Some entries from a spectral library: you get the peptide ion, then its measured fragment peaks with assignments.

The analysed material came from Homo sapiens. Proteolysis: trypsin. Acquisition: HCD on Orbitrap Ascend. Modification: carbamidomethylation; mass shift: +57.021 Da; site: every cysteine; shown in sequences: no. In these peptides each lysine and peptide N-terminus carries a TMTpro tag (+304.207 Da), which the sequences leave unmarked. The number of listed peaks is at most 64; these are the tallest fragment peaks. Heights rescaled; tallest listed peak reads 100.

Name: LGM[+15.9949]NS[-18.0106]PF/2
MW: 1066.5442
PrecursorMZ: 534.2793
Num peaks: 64
120.081 7 F immonium
139.087 25
157.097 31
167.081 40
185.092 19
195.076 5
208.108 10
215.118 18
217.133 4
219.076 12
230.170 4
236.103 9
237.087 8
243.113 7
253.129 14
261.123 17
263.139 100 y2
275.139 5
286.155 3
304.165 6
305.214 9 whole tag
332.160 16 y3
336.704 9
356.209 3
360.154 4
362.209 8
370.118 4
371.214 12
383.233 7
388.208 3
390.303 10 a1
394.208 8
396.738 4
397.230 7
401.182 16
403.213 16
405.743 24
412.150 12
415.231 9
418.298 41 b1
429.229 8
437.742 24
438.235 4
446.203 22 y4
466.761 4
475.320 56 b2
479.769 9
492.346 6
493.767 3
502.280 23 parent-CH4SO++
511.769 6
530.363 10
558.357 28 b3-CH4SO
575.384 18
622.356 37 b3
639.382 13
672.400 85 b4-CH4SO
711.410 3
723.410 11
736.398 63 b4
741.421 29 b5-CH4SO
787.410 10 b5-H2O
805.420 20 b5
848.434 3
Match confidence: 90%

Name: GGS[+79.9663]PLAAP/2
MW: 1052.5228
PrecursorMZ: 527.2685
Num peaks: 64
141.102 1
149.026 1
167.081 1
183.149 3
187.100 2
187.107 48 y2
230.169 2
244.642 1
273.682 3
279.172 49
282.181 1 int PLA
293.169 27
294.688 2
305.214 3 whole tag
315.208 1
329.217 5
335.211 1
335.714 100
349.711 5
362.235 4 b1
366.990 1
384.702 14
385.230 5
398.700 12
406.261 2
419.257 5 b2
437.267 1
449.304 4
451.319 5
478.298 4
488.278 56 b3-H3PO4
506.289 4
520.344 2
541.341 8
546.358 2
557.334 1
575.225 1
585.331 22 b4-H3PO4
586.255 17 b3
588.367 8
607.373 2
615.937 1
619.375 2
633.388 2
670.420 7
683.308 5 b4
694.407 2
698.414 22 b5-H3PO4
704.423 1
716.425 3
724.421 1
741.459 5
768.395 7 a5
769.451 27 b6-H3PO4
787.463 5
796.392 21 b5
812.496 2
813.963 1
839.432 4 a6
840.488 21 b7-H3PO4
858.499 3
867.429 22 b6
897.461 2
938.466 8 b7
Match confidence: 99%

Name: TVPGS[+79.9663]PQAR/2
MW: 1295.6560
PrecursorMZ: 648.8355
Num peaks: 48
158.092 1 y1-NH3
175.119 7 y1
226.119 2 int PQ
230.170 2
246.156 2 y2
295.140 1
305.214 1 whole tag
369.224 2
406.262 7 b1
413.243 1
454.240 2 y4-NH3
471.267 28 y4
477.273 1
477.335 1 a2
487.320 2 b2-H2O
505.331 14 b2
523.262 1
590.842 5
591.334 2
599.848 100 parent-H3PO4++
608.853 22
639.831 2 parent-H2O++
659.406 1 b4
677.335 1
694.362 8 y7-H3PO4
712.374 1
728.426 16 b5-H3PO4
746.437 2
792.339 3 y7
793.431 3 y8-H3PO4
830.415 2
953.538 1 b7-H3PO4
969.525 2
1020.532 1
1024.568 1 b8-H3PO4
1026.548 1
1036.560 2
1037.554 5
1038.551 12
1040.562 4
1041.563 5
1042.566 7
1043.571 9
1056.560 2
1060.573 1
1061.581 2
1136.525 1
1141.546 1
Match confidence: 99%